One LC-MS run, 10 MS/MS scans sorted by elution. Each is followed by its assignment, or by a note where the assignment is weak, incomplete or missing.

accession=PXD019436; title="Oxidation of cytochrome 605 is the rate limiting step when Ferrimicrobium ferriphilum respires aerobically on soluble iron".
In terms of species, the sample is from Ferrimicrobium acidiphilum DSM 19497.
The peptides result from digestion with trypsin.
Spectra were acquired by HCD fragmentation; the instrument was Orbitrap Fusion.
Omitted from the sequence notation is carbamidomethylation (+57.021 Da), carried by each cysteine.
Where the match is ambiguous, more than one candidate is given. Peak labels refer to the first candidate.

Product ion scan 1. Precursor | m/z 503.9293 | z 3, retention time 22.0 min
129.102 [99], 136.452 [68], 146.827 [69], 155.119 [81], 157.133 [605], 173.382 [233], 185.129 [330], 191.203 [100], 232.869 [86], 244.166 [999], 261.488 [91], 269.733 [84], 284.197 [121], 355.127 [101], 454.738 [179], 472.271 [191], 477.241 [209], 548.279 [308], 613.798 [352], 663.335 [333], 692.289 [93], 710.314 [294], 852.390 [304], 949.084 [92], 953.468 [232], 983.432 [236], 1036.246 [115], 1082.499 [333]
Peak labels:
y2 +PK	244.166
y9	953.468
y9^2	477.241
y11^2 +AA	548.279
y12^2 +M	613.798
y13^2 +V	663.335
b2 +AL	185.129
b3 +V	284.197
y1-H2O	129.102
a2	157.133
Proposed peptides:
1) ALVMAAPHTATSDPK, 0.90

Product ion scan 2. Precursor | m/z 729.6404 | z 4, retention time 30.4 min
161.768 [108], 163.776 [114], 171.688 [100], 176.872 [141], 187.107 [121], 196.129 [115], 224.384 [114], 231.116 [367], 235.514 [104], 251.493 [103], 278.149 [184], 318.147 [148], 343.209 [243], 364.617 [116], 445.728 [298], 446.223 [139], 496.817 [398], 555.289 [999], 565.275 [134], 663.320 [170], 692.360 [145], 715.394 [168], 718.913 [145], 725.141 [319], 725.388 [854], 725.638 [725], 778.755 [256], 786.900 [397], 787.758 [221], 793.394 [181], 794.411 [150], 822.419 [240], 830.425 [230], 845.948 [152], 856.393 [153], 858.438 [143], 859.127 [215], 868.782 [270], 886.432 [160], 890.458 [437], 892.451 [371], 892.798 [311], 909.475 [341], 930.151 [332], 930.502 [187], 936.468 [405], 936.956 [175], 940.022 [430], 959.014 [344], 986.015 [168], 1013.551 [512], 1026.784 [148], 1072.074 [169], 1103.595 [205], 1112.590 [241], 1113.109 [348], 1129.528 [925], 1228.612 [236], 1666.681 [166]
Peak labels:
y3 +APR	343.209
y5 +PD	555.289
y5^2	278.149
y7 +TH	793.394
y8 +P	890.458
y8^2	445.728
y17^2	909.475
y18^2 +V	959.014
b18^2	940.022
b19^2 +F	1013.551
b21^2 +PT	1112.590
b22^3 +H	787.758
b21-H2O^2	1103.595
precursor-H2O^4	725.141
precursor-NH3^4	725.388
precursor-NH3^4 M+1	725.638
Proposed peptides:
1) KLADDETLLVQSGRPVGVFPTHPDAPR, 0.90

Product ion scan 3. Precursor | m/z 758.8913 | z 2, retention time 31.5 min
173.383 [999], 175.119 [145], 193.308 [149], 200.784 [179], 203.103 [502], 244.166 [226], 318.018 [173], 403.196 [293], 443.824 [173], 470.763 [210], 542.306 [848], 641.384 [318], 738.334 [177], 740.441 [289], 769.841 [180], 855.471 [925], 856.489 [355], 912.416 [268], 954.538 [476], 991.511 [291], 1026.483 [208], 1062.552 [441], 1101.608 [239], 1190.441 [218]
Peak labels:
y1 +R	175.119
y5	542.306
y7 +VV	740.441
y8 +D	855.471
y9 +V	954.538
y10 +F	1101.608
Proposed peptides:
1) AETNFVDVVPQAAR, 0.99

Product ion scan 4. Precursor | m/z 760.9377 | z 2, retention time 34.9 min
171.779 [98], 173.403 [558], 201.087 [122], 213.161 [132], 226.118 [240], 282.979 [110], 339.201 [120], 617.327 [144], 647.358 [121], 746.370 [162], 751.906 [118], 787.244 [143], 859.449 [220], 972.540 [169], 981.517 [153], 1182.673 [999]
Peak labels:
y7	617.327
y8 +E	746.370
y9 +L	859.449
y10 +L	972.540
y12 +PL	1182.673
b3 +LPQ	339.201
y13-NH3^2	647.358
int(EA)	201.087
int(PQ)	226.118
Proposed peptides:
1) LPQPLLLEGEAGVGK, 0.90

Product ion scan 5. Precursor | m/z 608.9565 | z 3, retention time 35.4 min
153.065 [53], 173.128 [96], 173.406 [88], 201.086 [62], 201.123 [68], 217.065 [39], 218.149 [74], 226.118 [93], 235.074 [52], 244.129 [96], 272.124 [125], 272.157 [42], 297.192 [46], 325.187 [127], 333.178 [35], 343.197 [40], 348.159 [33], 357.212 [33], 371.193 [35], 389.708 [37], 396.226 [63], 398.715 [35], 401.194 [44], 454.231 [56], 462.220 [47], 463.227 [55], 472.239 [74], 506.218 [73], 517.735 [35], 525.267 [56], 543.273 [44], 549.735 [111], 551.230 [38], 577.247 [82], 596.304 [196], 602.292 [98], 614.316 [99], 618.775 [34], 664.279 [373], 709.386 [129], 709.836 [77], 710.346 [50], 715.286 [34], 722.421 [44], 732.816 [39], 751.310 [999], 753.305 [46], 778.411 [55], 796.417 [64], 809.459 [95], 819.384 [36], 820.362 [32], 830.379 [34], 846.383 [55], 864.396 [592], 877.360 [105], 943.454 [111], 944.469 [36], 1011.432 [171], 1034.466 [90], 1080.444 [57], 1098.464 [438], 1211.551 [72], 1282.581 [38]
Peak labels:
y2 +AK	218.149
y3 +D	333.178
y4 +E	462.220
y5 +D	577.247
y6 +S	664.279
y7 +S	751.310
y8 +L	864.396
y9 +M[Oxidation]	1011.432
y9^2	506.218
y10 +S	1098.464
y10^2	549.735
y11 +I	1211.551
y12 +A	1282.581
b3 +AAT	244.129
b4 +V	343.197
b6 +AE	543.273
b7 +A	614.316
y2-NH3	201.123
y8-H2O	846.383
y10-CH4SO	1034.466
y10-H2O	1080.444
y10-CH4SO^2	517.735
b3-H2O	226.118
b4-H2O	325.187
b5-H2O	396.226
b6-H2O	525.267
b7-H2O	596.304
b8-H2O	709.386
b9-H2O	796.417
b10-H2O	943.454
int(AE)	201.086
int(SM[Oxidation]-H2O)	217.065
int(SM[Oxidation])	235.074
int(AEA)	272.124
int(ISM[Oxidation])	348.159
int(VAEA)	371.193
Proposed peptides:
1) AATVAEAISM[Oxidation]LSSDEDAK, 0.99

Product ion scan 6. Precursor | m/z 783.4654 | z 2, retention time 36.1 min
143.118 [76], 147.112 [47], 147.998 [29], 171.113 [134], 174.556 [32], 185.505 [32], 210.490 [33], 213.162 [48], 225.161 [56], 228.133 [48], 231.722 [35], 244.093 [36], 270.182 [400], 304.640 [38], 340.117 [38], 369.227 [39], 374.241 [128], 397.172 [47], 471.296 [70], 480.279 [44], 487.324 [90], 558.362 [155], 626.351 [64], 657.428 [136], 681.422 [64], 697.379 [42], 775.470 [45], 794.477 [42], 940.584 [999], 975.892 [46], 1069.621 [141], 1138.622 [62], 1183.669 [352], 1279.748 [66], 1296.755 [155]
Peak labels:
y1 +K	147.112
y3 +NI	374.241
y4 +I	487.324
y5 +A	558.362
y6 +V	657.428
y9 +PSV	940.584
y10 +E	1069.621
y11 +N	1183.669
y12 +L	1296.755
b2 +GI	171.113
b3 +V	270.182
b6 +LNE	626.351
b5-NH3	480.279
a2	143.118
int(IV)	213.162
int(LN)	228.133
int(NE)	244.093
Proposed peptides:
1) GIVLNEPSVVAINIK, 0.99

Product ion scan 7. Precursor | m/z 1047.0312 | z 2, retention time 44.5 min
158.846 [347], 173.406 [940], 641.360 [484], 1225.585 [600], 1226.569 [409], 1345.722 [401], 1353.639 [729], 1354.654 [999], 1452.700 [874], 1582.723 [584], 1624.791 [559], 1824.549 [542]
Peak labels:
y10	1225.585
y11 +Q	1353.639
y12 +V	1452.700
b6	641.360
y11 M+1	1354.654
Proposed peptides:
1) IAEVVEVQEEFANEFIAR, 0.60
2) anything else, 0.40

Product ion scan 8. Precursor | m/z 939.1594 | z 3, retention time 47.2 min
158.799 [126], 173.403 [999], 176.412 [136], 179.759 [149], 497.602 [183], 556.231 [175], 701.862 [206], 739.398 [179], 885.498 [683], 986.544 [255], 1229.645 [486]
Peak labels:
y8	885.498
y9 +T	986.544
y11 +GW	1229.645
b13^2	701.862
Proposed peptides:
1) KQALTSITDSELDALGWTPIGQAPFR, 0.60
2) anything else, 0.40

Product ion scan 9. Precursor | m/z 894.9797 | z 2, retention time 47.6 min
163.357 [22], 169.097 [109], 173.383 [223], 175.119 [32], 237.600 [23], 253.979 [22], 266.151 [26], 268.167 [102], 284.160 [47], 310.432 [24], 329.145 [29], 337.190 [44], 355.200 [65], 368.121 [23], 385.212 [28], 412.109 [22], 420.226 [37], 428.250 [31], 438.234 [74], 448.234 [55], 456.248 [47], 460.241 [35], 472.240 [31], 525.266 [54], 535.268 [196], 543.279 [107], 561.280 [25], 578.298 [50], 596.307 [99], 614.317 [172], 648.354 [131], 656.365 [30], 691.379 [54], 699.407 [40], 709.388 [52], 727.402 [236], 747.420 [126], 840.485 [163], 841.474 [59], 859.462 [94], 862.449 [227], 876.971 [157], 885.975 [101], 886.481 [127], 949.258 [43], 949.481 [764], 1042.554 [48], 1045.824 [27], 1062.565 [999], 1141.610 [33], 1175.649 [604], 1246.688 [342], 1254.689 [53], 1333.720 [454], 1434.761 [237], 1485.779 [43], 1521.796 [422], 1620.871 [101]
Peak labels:
y1 +R	175.119
y3 +CL	448.234
y4 +S	535.268
y5 +I	648.354
y6 +V	747.420
y7 +D	862.449
y8 +S	949.481
y9 +L	1062.565
y10 +I	1175.649
y11 +A	1246.688
y12 +S	1333.720
y13 +T	1434.761
y14 +S	1521.796
y15 +V	1620.871
y16^2 +P	859.462
b2 +AP	169.097
b3 +V	268.167
b4 +S	355.200
b5 +T	456.248
b6 +S	543.279
b7 +A	614.317
b8 +I	727.402
b9 +L	840.485
b11 +SD	1042.554
b12 +V	1141.610
b13 +I	1254.689
b4-H2O	337.190
b5-H2O	438.234
b6-H2O	525.266
b7-H2O	596.307
b8-H2O	709.388
a5	428.250
a8	699.407
precursor-H2O^2	885.975
int(PVS-H2O)	266.151
int(PVS)	284.160
int(PVST)	385.212
int(PVSTS)	472.240
precursor-H2O^2 M+1	886.481
Proposed peptides:
1) APVSTSAILSDVISCLR, 0.99

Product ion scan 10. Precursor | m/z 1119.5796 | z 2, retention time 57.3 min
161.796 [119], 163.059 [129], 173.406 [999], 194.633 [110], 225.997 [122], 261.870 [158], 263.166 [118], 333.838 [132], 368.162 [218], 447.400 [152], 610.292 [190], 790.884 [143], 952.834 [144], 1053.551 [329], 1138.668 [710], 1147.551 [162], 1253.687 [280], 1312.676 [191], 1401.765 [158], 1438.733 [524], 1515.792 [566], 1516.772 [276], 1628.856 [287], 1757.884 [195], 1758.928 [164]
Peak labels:
y10	1138.668
y11 +D	1253.687
y13 +DF	1515.792
y14 +L	1628.856
y15 +E	1757.884
b3 +FGY	368.162
b5 +LE	610.292
Proposed peptides:
1) FGYLELDFDPLVELAMPIR, 0.90